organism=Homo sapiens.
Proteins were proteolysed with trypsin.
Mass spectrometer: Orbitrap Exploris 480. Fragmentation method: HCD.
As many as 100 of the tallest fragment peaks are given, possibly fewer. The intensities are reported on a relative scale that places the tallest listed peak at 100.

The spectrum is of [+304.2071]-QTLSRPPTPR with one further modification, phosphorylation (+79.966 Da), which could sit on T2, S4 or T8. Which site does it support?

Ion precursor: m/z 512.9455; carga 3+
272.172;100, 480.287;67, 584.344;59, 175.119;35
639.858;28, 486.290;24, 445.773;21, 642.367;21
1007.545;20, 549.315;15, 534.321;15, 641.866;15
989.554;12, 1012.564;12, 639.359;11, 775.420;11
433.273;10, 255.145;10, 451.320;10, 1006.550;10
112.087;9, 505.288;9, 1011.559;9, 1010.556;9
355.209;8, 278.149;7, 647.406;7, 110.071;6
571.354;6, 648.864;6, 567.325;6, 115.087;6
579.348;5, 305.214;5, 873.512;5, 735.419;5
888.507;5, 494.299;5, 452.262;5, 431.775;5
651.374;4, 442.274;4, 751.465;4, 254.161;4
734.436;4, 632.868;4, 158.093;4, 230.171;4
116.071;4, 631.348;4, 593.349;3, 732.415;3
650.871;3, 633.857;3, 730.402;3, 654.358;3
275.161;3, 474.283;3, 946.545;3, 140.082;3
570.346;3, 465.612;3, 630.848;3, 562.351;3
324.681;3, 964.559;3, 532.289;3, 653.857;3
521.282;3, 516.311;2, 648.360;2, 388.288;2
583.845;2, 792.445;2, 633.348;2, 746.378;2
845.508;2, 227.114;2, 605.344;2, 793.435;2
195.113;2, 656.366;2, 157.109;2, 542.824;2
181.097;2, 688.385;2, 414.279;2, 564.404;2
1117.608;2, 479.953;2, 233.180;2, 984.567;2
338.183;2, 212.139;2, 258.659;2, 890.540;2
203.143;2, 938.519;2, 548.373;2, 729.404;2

The modification lies on T8, hence [+304.2071]-QTLSRPPT[+79.9663]PR. Supporting ion data: b5++ at 445.773, b6++ at 494.299 and b4 at 734.436. Fit: T8, not S4. The ion evidence from b5++ at 445.773, b2 at 534.321 and b3 at 647.406 matches a modified T8 and not a modification on T2.

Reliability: 99%
Peak assignments:
112.087 → imm(R-NH3)
157.109 → y1-H2O
158.093 → y1-NH3
175.119 → y1
195.113 → int(PP)
254.161 → y2-H2O
255.145 → y2-NH3
272.172 → y2
275.161 → y5-H3PO4++
305.214 → whole tag
355.209 → y3-H3PO4
433.273 → b1
445.773 → b5++
452.262 → y4-H3PO4
480.287 → prec-H3PO4+++
494.299 → b6++
516.311 → b2-H2O
534.321 → b2
542.824 → b7++
549.315 → y5-H3PO4
584.344 → b8-H3PO4++
632.868 → b9-H3PO4++
647.406 → b3
734.436 → b4
792.445 → y7-H3PO4
873.512 → b5-NH3
890.540 → b5